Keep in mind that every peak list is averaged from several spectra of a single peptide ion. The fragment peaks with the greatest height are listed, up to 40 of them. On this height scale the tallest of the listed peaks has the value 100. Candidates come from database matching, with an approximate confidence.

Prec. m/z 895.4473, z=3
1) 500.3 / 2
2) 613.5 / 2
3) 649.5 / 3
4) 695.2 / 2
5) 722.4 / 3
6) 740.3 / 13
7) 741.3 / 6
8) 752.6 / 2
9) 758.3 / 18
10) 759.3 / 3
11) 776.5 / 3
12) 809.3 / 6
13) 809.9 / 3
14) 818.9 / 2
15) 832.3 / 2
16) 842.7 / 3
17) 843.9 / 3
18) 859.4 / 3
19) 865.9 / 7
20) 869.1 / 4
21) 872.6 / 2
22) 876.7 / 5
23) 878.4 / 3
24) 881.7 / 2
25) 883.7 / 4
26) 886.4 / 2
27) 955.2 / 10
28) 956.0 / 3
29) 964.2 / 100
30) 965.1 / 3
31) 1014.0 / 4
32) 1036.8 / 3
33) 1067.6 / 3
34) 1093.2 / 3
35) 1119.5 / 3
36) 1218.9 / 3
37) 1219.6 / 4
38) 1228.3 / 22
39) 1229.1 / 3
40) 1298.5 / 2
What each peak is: y4 = 500.3; y5 +I = 613.5; y14++ = 752.6; y15++ +N = 809.3; y16++ +I = 865.9; y18++ +PV = 964.2; b8 = 758.3; b11 +PVI = 1067.6; b22++ = 1093.2; b8-H2O = 740.3; b20++ or y18-H2O++ = 955.2; y23++ or b24++ = 1228.3; b8 isotope = 759.3
Best candidate: GGDINTTVPVINDPSATGAQYINRPN - very likely
Elemental formula: C114H182N34O41
Theoretical neutral mass: 2683.3202 Da
Explained intensity: 70%
Bonds covered: 6 of 25
Source protein: Casein kinase I homolog hhp1 (hhp1, P40235)
Taxon: Schizosaccharomyces pombe

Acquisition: The specimen is from Schizosaccharomyces pombe. Precursor fragmentation: CID. Fragment m/z values are accurate only to about 0.5.